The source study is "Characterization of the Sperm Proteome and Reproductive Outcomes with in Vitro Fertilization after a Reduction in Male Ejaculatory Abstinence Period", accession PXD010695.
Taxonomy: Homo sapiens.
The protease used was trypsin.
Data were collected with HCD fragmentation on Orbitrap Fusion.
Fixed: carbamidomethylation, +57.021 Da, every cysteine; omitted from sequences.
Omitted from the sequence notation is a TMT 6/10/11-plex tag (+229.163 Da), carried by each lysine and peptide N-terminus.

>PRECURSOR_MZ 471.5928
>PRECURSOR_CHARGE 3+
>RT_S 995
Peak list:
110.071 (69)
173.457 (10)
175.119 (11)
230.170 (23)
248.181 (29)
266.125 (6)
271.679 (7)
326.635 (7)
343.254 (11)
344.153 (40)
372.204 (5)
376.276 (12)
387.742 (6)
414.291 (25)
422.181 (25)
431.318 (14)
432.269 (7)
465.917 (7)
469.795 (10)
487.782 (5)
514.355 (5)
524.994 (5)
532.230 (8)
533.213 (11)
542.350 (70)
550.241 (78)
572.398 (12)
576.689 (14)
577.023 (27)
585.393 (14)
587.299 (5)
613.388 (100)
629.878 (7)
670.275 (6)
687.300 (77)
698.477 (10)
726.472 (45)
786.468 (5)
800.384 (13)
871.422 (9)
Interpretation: LAQALHQCSR (prob. 0.99)
Modified residues: only the fixed ones | Precursor error: +0.6 ppm | Intensity explained: 79% | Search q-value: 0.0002 | Observed mass: 1411.757 Da | Stretches of unproven order: C8-S9
Fragment matches:
m/z 175.119: y1+
m/z 422.181: y3+
m/z 550.241: y4+
m/z 687.300: y5+
m/z 344.153: y5++
m/z 800.384: y6+
m/z 871.422: y7+
m/z 343.254: b1+
m/z 414.291: b2+
m/z 542.350: b3+
m/z 613.388: b4+
m/z 726.472: b5+
m/z 432.269: b6++
m/z 532.230: y4-H2O+
m/z 533.213: y4-NH3+
m/z 670.275: y5-NH3+
m/z 487.782: b7-NH3++
m/z 514.355: a3+
m/z 585.393: a4+
m/z 698.477: a5+
m/z 465.917: parent-NH3+++
m/z 266.125: int. HQ
m/z 110.071: imm(H)
m/z 230.170: cleaved tag